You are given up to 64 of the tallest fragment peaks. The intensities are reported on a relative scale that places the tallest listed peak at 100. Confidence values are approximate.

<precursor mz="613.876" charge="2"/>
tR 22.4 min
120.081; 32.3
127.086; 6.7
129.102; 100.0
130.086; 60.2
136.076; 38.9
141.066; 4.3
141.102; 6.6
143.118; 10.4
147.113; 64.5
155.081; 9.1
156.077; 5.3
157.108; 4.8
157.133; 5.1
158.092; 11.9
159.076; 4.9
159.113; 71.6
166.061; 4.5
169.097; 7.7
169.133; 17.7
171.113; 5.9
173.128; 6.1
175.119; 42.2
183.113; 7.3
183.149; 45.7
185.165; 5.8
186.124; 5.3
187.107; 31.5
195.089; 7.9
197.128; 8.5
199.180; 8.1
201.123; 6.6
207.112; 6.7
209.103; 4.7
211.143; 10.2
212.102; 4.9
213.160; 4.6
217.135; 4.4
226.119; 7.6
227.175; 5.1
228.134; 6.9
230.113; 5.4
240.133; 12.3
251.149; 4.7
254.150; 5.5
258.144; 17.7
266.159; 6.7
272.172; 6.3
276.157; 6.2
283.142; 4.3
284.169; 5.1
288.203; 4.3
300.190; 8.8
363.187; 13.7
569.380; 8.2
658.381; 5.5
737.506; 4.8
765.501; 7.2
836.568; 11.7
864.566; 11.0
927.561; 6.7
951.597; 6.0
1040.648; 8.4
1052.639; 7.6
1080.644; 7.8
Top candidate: SVIIRPVVSEK, probability 99%
Share of listed intensity explained: 53%
Bond coverage: 7 of 10
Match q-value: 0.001
From protein: Large ribosomal subunit protein uL23 (rplW, R4Z1M2)
Observed mass: 1225.737 Da
Residues whose order the peaks leave open: S1-V2, I4-R5, P6-V7
Fragment assignments: y1-H2O 129.10, a2 159.11, y1 147.11, y1-NH3 130.09, b2 187.11, y2-H2O 258.14, y3 363.19, a8 836.57, b8 864.57, b3 300.19, y9 1040.65, b5 569.38, b10 1080.64, b2-H2O 169.10, a10 1052.64, b7 765.50, y8 927.56, y2 276.16, b9 951.60, y6 658.38, a7 737.51

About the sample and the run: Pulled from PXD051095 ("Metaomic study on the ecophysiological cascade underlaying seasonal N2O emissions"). Conditions of this sample: organism: wastewater treatment plant microbial community; extract: total protein, tryptic peptides. The proteins had been digested by trypsin. MS/MS on Q Exactive Plus, fragmentation by HCD.